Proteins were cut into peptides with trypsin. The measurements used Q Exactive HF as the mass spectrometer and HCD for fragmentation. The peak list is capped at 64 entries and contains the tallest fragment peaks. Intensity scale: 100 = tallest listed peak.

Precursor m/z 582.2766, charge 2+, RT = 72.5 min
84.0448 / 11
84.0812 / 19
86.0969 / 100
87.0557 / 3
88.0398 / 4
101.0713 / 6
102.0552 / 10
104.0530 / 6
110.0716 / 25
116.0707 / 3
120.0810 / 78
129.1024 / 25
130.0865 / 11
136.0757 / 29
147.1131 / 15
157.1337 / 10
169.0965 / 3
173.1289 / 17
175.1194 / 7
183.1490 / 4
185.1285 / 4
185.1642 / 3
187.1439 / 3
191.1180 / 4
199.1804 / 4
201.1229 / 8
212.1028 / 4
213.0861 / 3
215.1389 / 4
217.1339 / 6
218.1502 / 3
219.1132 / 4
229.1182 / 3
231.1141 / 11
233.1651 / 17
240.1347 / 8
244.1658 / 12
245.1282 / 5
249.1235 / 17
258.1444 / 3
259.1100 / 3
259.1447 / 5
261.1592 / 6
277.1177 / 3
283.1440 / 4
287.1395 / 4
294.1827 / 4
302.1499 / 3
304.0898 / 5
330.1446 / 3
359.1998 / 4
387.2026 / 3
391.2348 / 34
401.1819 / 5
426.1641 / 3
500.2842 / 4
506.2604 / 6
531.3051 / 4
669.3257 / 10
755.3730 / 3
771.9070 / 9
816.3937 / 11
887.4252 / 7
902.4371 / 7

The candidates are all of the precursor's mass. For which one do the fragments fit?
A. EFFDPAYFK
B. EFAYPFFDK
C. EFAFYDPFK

C, which is EFAFYDPFK. Matching b and y ions: 4 for A, 4 for B and 8 for C.

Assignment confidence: 99%
Assignments: 84.0448: immonium E-18, 84.0812: immonium K-17, 88.0398: immonium D, 102.0552: a1, 120.0810: immonium F, 129.1024: y1-18, 130.0865: y1-17, 136.0757: immonium Y, 147.1131: y1, 249.1235: a2, 259.1100: b2-18, 277.1177: b2, 294.1827: y2, 330.1446: b3-18, 391.2348: y3, 426.1641: internal FYD, 506.2604: y4, 669.3257: y5, 816.3937: y6, 887.4252: y7